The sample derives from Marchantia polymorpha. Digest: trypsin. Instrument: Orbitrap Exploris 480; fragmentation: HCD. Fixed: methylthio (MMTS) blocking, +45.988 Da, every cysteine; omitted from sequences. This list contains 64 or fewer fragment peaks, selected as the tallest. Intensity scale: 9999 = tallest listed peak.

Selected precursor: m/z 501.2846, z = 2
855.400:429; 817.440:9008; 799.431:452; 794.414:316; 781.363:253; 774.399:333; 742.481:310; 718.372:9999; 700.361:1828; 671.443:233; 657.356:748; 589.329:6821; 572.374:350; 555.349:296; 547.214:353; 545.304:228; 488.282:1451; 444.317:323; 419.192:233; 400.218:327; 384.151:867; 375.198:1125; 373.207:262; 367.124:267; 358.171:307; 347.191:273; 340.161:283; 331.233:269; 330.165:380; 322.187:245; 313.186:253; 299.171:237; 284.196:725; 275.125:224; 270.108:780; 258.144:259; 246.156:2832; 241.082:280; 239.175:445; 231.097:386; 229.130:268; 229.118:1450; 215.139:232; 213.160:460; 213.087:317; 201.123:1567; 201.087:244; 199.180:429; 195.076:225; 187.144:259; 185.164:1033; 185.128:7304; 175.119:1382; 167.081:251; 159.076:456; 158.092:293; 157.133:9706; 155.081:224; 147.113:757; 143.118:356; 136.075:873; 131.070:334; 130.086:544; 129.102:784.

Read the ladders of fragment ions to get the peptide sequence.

Precursor neutral mass is 1000.555 Da (m/z 501.2846, charge state 2+).

The y series is read from the C-terminus and starts from water plus a proton (19.018):
y1 175.119: +156.101 = R
y2 246.156: +71.037 = A
y3 375.198: +129.042 = E
y4 488.282: +113.084 = L/I
y5 589.329: +101.047 = T
y6 718.372: +129.043 = E
y7 817.440: +99.068 = V
Last y ion to MH+: 184.12 = possibly A + L/I (order not shown)

Take a proton (1.007) as the start and read the b series from the N-terminus:
b2 185.128: +184.121 = possibly A + L/I (order not shown)
b3 284.196: +99.068 = V

So far the sequence reads [184.121 Da]VETLEAR, with masses in place of the unread parts. Any L could be I.

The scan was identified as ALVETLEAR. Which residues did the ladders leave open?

AL weighs 184.121, for the gap of 184.121.
Calculated mass 1000.555 Da; observed 1000.555 Da.

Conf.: very high, 99%
Marked peaks: 718.372 [y6] | 157.133 [a2] | 817.440 [y7] | 185.128 [b2] | 589.329 [y5] | 246.156 [y2] | 700.361 [y6-H2O] | 201.123 [int(VE-CO)] | 488.282 [y4] | 229.118 [int(VE)] | 175.119 [y1] | 375.198 [y3] | 185.164 [int(LV-CO)] | 284.196 [b3] | 213.160 [int(LV)] | 799.431 [y7-H2O] | 231.097 [int(ET)] | 330.165 [int(VET)] | 400.218 [y7-H2O^2] | 213.087 [int(ET-H2O)] | 358.171 [y3-NH3] | 158.092 [y1-NH3] | 229.130 [y2-NH3] | 187.144 [int(TL-CO)] | 201.087 [int(EA)] | 215.139 [int(TL)]